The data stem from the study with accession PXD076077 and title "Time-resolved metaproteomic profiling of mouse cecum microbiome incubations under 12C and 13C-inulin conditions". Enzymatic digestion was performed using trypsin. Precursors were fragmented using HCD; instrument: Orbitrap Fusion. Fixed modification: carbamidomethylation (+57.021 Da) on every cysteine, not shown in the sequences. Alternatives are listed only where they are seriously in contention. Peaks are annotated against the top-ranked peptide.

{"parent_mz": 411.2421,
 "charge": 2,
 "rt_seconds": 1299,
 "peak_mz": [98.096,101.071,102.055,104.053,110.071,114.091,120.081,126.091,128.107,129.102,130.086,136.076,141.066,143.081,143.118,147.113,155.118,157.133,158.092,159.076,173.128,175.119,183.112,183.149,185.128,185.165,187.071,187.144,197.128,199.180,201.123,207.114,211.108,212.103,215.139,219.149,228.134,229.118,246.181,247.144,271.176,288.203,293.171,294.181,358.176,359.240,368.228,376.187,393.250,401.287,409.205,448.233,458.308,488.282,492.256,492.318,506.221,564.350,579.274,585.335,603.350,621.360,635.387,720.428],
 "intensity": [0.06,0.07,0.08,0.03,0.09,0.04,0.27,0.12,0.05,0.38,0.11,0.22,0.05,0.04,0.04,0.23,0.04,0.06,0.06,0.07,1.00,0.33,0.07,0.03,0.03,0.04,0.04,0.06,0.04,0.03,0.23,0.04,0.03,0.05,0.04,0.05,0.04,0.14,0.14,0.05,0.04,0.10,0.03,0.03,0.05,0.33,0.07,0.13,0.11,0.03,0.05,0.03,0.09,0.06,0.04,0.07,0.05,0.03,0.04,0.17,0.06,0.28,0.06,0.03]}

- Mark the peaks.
  y1 +K 147.11; y2 +V 246.18; y3 +F 393.25; y4 +V 492.32; y5 +E 621.36; y6 +V 720.43; b2 +TV 201.12; y1-H2O 129.10; y1-NH3 130.09; y5-H2O 603.35; b2-H2O 183.11; a2 173.13; int(EVF-H2O) 358.18; int(EVF) 376.19; immonium E 102.06; immonium F 120.08

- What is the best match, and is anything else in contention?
  TVEVFVK, 0.99

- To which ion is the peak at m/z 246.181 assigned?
  Peak m/z 246.181 -> y2: the last 2 residues (VK), charge 1+.

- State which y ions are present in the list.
  y1, y2, y3, y4, y5 and y6.

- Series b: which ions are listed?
  b2.